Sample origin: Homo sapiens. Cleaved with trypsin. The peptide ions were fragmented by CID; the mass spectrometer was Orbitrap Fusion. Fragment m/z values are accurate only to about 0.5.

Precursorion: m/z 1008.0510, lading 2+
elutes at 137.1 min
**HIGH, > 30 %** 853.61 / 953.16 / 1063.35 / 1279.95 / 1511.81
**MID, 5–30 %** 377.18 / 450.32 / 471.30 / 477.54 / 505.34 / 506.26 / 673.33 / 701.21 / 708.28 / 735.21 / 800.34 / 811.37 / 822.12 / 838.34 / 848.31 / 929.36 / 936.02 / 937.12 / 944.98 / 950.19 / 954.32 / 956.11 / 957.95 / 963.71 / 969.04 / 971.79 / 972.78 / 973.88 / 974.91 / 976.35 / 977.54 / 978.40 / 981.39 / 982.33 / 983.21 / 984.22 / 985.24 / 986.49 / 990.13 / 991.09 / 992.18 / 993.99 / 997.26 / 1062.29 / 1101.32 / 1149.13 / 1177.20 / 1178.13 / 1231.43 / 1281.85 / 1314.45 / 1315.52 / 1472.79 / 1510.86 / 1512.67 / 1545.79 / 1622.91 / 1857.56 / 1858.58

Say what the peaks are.
* 377.18 = b1
* 450.32 = y4
* 505.34 = b2
* 506.26 = b2 isotope
* 673.33 = a4
* 701.21 = b4
* 735.21 = y7
* 838.34 = b5
* 848.31 = y8
* 953.16 = b6
* 1062.29 = y10
* 1314.45 = y12
* 1510.86 = y14

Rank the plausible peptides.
{"(tmt)-FQPVHDLTIGVEFGAR": 0.99}

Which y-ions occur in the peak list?
y4, y7, y8, y10, y12 and y14.

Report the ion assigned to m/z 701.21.
m/z 701.21, ion b4, the first 4 residues (FQPV), charge 1+.

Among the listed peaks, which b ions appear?
b1, b2, b4, b5 and b6.